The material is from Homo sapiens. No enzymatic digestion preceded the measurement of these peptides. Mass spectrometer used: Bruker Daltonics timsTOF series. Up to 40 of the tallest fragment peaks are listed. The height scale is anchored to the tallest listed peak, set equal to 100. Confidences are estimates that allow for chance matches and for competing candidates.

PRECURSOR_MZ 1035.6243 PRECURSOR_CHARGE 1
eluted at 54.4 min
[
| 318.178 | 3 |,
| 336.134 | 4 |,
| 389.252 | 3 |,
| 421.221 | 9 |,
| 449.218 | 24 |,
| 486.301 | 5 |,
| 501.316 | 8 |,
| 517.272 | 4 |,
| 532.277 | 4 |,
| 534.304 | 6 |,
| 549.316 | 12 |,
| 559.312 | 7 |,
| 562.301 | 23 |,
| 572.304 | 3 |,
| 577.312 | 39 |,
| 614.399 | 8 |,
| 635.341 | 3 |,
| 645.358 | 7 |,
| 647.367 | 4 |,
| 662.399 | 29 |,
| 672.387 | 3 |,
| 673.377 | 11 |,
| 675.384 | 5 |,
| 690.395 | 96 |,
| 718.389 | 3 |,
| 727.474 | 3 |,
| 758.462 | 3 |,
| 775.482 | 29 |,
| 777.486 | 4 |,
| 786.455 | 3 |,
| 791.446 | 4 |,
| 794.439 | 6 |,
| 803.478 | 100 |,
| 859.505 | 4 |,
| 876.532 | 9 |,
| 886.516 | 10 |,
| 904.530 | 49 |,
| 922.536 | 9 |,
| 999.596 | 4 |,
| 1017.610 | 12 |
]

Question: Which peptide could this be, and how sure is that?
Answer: KLFGMIITI 99%

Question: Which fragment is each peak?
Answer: 318.178 [internal LFG], 336.134 [internal FGM], 389.252 [b3], 449.218 [internal LFGM], 549.316 [a5], 577.312 [b5], 662.399 [a6], 672.387 [b6-H2O], 690.395 [b6], 775.482 [a7], 786.455 [b7-NH3], 794.439 [y7], 803.478 [b7], 876.532 [a8], 886.516 [b8-H2O], 904.530 [b8], 1017.610 [p-H2O]

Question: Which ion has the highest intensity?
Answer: m/z 803.478 is assigned as b7, that is, the first 7 residues (KLFGMII), charge 1+.